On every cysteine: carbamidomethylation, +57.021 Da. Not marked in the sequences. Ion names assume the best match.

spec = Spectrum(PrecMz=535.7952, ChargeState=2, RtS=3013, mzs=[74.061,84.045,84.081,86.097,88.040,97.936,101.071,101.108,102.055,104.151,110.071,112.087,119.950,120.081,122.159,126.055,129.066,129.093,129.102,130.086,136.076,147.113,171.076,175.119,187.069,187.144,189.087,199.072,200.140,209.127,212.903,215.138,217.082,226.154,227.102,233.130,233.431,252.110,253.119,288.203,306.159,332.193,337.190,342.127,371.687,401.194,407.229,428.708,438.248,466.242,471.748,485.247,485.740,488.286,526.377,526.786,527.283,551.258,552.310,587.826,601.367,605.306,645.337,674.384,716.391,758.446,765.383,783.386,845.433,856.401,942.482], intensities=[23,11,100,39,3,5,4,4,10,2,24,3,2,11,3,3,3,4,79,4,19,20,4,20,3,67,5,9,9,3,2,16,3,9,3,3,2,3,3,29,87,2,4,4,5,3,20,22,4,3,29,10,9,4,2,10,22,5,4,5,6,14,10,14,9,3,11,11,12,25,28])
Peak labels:
y1 +R 175.119
y2 +I 288.203
y4 +AE 488.286
y5 +I 601.367
y6 +D 716.391
y7 +E 845.433
y8 +P 942.482
y8²⁺ 471.748
b2 +KP 226.154
b7 783.386
b2-NH3 209.127
b3-H2O 337.190
b4-NH3²⁺ 227.102
b7-H2O 765.383
a1 101.108
precursor-H2O²⁺ 526.786
precursor-NH3²⁺ 527.283
internal PED 342.127
imm E-H2O 84.045
imm K-NH3 84.081
imm L/I 86.097
imm D 88.040
imm E 102.055
imm R-NH3 112.087
Proposed sequence: KPEDIAEIR
Assignment confidence: confident, 99%
Lower-ranked matches: none found
Modifications: none | Formula: C46H79N13O16 | Theoretical neutral mass: 1069.5768 Da | Explained intensity: 40% | Species: Nematostella vectensis | Stretches of unproven order: A6-E7

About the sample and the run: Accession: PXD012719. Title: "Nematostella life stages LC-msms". Species sampled: Nematostella vectensis. The peptides result from digestion with trypsin. Recorded with HCD fragmentation (instrument: Q Exactive).